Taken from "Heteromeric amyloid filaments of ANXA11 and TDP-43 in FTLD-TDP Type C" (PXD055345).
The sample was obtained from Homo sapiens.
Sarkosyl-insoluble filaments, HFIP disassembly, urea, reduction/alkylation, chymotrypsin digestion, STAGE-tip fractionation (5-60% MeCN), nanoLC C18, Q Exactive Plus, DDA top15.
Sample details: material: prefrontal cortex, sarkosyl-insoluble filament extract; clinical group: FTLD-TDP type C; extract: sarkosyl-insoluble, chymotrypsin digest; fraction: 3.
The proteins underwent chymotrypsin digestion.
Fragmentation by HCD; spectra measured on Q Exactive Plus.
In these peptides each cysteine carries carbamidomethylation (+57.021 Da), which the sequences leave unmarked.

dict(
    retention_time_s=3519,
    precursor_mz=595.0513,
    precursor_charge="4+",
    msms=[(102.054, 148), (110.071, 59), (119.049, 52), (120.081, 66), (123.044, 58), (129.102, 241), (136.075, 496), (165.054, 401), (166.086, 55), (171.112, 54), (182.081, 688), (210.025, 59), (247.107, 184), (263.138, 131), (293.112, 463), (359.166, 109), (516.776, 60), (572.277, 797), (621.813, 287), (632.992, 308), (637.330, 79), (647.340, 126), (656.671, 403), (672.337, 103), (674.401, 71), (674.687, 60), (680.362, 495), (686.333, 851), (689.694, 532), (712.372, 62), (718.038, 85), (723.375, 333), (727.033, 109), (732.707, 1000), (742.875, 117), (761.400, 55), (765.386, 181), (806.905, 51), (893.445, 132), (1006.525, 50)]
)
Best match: RSDSQLRNADVELQQRAVEY
Conf.: firm
Alternative assignments: none close
Theoretical neutral mass: 2376.1782 Da
Precursor error: -0.9 ppm
Explained intensity: 70%
Backbone bonds with an ion: 11 of 19
Source protein: AP-2 complex subunit alpha-2 (AP2A2, O94973)
Taxon: Homo sapiens
Neutral mass: 2376.176 Da
Fragment annotation:
m/z 732.707: b19+++
m/z 686.333: b12++
m/z 572.277: b10++
m/z 182.081: y1+
m/z 689.694: b18+++
m/z 136.075: Y immonium
m/z 293.112: y2-H2O+
m/z 656.671: b17+++
m/z 632.992: b16+++
m/z 621.813: b11++
m/z 765.386: y6+
m/z 102.054: E immonium
m/z 893.445: y7+
m/z 742.875: b13++
m/z 359.166: b3+
m/z 637.330: y5+
m/z 171.112: internal AV
m/z 806.905: b14++
m/z 1006.525: y8+